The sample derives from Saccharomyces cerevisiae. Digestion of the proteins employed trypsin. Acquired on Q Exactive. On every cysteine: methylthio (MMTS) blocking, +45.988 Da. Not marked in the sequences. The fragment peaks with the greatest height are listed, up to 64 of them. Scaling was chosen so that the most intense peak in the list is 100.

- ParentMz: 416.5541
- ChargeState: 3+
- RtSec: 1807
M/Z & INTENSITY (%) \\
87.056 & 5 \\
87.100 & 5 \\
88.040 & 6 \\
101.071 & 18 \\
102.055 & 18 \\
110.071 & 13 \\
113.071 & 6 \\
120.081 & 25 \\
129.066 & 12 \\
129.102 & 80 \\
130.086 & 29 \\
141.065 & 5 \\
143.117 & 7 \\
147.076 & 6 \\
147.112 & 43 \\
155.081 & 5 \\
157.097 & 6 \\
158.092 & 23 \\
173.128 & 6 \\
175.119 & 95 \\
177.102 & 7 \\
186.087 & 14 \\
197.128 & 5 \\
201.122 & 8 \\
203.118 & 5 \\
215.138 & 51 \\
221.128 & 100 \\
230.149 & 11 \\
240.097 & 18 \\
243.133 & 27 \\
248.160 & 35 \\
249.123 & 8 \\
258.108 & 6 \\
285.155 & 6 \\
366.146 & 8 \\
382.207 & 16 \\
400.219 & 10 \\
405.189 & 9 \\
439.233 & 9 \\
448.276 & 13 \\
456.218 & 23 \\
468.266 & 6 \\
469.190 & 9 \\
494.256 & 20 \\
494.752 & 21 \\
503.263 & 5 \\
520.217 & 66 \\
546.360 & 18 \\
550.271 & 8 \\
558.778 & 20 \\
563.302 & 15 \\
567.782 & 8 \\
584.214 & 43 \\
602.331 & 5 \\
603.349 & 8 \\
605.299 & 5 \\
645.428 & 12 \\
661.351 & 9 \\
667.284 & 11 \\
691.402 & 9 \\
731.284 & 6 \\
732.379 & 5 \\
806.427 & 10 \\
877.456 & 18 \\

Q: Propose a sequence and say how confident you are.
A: LEQADKDTVTK
Probability: 99%

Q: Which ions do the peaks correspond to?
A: imm(D) at 88.04 | imm(Q) at 101.07 | imm(E) at 102.06 | y1-H2O at 129.10 | y1-NH3 at 130.09 | y1 at 147.11 | a2 at 215.14 | y2-H2O at 230.15 | b2 at 243.13 | y2 at 248.16 | y8++ at 439.23 | y4 at 448.28 | y9-H2O++ at 494.26 | y9-NH3++ at 494.75 | y9++ at 503.26 | y10-H2O++ at 558.78 | y5 at 563.30 | y10++ at 567.78 | y6 at 691.40 | y7 at 806.43 | y8 at 877.46

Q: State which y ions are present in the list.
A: y1, y2, y4, y5, y6, y7, y8, y9 and y10.

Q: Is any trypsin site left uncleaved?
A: Yes, 1; the enzyme did not cut after K6.

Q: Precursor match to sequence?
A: The expected m/z is 416.5541, making the error 0.0 ppm.